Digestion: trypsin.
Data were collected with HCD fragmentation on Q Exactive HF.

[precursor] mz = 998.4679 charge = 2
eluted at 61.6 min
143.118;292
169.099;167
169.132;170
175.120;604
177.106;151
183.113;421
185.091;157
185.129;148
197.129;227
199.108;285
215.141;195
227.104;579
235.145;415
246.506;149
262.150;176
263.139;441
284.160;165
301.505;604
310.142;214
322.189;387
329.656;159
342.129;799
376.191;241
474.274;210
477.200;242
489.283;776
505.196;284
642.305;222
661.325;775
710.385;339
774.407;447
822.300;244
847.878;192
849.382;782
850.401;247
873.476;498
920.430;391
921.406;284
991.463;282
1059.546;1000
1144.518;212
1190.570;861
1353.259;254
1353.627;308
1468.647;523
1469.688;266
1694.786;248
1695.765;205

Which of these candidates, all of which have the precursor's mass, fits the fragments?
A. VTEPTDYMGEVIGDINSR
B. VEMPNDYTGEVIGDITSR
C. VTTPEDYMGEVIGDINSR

C, VTTPEDYMGEVIGDINSR. Counting the matched b and y ions gives 11 for A, 2 for B and 13 for C.

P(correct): 90%
Peak annotations: {"y10": 1059.546, "y11": 1190.570, "internal PED": 342.129, "y4": 489.283, "y6": 661.325, "y1": 175.120, "internal PE": 227.104, "y13": 1468.647, "y8": 873.476, "y7": 774.407, "b2-18": 183.113, "y12": 1353.627, "internal TP": 199.108, "y15": 1694.786, "y3": 376.191, "y15^2": 847.878, "y2": 262.150, "b3-18": 284.160}